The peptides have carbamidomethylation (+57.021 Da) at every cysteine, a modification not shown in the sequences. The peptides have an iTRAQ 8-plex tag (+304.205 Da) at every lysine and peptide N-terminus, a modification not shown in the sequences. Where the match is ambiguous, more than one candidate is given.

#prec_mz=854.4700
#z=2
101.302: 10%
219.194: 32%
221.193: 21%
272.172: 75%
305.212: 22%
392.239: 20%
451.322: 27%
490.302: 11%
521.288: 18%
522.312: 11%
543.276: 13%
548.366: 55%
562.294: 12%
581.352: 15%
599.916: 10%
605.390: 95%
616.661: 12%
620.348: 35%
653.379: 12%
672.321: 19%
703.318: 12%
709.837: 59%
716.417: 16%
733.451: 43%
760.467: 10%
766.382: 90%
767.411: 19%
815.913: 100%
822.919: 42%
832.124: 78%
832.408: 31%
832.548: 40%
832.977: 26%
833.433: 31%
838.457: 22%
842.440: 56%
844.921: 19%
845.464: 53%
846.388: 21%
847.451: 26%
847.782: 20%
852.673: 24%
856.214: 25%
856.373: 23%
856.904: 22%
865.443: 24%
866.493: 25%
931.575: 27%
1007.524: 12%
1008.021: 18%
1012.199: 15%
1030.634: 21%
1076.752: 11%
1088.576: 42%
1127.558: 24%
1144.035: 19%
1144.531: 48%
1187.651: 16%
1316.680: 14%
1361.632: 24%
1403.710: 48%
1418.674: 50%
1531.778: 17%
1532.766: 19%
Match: SEVFVPESLSGPR - 99%
Modifications: only the fixed ones
Molecular formula: C69[13C]7H122N19[15N]O24
Precursor mass error: +6.3 ppm
Source protein: L domain-like protein (PHATRDRAFT_49670, B7GBE3)
Protein positions: 49-61
Taxon: Phaeodactylum tricornutum
Observed mass: 1706.925 Da
Peak assignments:
272.17	y2
305.21	intact tag
392.24	b1
521.29	b2
620.35	b3
767.41	b4
842.44	y8
845.46	parent-H2O²⁺
866.49	b5
1088.58	y10
1187.65	y11
1316.68	y12

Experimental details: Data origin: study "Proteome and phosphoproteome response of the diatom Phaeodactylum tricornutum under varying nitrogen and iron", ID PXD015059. Sample organism: Phaeodactylum tricornutum. Enzyme used for proteolysis: trypsin. Mass spectrometer used: LTQ Orbitrap Velos.